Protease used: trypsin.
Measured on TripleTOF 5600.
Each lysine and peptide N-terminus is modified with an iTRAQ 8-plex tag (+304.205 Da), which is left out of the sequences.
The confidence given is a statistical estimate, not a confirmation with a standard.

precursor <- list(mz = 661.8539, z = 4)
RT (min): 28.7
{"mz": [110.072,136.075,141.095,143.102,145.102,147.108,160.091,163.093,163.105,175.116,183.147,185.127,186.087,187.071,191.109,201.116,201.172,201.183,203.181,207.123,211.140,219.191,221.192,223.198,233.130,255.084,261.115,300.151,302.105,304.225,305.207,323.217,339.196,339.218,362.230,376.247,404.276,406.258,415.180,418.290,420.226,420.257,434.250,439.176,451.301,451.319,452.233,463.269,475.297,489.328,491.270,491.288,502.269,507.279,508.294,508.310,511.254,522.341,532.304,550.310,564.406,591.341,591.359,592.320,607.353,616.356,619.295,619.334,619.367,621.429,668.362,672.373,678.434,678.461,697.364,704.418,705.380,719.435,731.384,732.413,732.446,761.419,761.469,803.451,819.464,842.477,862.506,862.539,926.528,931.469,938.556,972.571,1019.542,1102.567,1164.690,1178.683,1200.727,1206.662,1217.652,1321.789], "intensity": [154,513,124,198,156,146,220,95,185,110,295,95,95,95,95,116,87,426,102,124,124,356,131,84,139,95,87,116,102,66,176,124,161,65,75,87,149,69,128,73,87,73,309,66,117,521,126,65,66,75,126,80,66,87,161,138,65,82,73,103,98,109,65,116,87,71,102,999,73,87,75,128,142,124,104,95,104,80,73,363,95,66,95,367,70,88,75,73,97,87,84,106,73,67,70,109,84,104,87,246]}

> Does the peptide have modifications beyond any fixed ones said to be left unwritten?
Yes, namely oxidation on M15.

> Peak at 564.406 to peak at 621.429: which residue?
The interval measures 57.023 and matches glycine (G), residue mass 57.021.

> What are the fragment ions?
619.334 [b3], 451.319 [y1], 136.075 [immonium Y], 803.451 [b5], 732.413 [b4], 434.250 [b1], 678.434 [y4], 415.180 [internal-IDAD], 491.270 [b2], 591.341 [a3], 705.380 [y10-H2O^2+], 564.406 [y2], 926.528 [y6], 507.279 [y16^4+], 621.429 [y3], 1217.652 [b9], 1200.727 [y9-CH4SO], 406.258 [a1], 502.269 [internal-YPIQ]

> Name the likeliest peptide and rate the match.
EGQIAIDADYPIQTM[Oxidation]GGLK (confidence 0.99)